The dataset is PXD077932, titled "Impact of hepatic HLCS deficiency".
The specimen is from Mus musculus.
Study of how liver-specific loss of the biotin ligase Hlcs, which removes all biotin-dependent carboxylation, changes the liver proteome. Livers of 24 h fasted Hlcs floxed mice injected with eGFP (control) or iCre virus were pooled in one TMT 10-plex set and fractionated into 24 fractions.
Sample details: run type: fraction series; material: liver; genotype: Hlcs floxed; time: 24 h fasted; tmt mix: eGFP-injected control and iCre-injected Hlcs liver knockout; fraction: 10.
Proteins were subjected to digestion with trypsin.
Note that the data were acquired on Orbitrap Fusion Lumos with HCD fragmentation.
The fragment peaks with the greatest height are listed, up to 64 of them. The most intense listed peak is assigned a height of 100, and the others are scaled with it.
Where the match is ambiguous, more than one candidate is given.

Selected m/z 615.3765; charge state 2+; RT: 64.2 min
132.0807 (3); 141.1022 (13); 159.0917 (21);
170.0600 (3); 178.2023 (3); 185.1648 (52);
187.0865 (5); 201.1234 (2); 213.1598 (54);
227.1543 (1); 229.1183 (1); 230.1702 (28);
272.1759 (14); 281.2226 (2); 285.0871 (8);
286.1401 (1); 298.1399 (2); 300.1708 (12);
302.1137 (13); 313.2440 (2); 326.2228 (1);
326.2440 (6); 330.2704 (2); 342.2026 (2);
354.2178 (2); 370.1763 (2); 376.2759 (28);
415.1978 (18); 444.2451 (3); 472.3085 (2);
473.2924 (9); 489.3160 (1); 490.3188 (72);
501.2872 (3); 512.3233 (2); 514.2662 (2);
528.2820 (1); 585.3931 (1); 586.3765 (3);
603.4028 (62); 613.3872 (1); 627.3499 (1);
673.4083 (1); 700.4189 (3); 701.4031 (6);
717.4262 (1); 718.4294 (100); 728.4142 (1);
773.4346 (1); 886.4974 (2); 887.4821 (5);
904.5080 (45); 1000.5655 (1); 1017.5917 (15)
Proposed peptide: LVLWDINK(+229.16), 0.99
Theoretical neutral mass: 1228.7382 Da
Explained intensity: 90%
Observed mass: 1228.738 Da
Order not fixed by the main ion series: L1-V2
Labelled peaks: immonium W at 159.09; a2 at 185.16; DI-CO internal at 201.12; b2 at 213.16; DI internal at 229.12; intact tag at 230.17; LW-CO internal at 272.18; LW internal at 300.17; WD internal at 302.11; b3 at 326.24; y1 at 376.28; LWD internal at 415.20; y5-NH3²⁺ at 444.25; y2-H2O at 472.31; y2-NH3 at 473.29; y2 at 490.32; b4 at 512.32; VLWD internal at 514.27; LWDI internal at 528.28; y3-H2O at 585.39; y3-NH3 at 586.38; y3 at 603.40; b5 at 627.35; y4-H2O at 700.42; y4-NH3 at 701.40; y4 at 718.43; y5-H2O at 886.50; y5-NH3 at 887.48; y5 at 904.51; y6-NH3 at 1000.57; y6 at 1017.59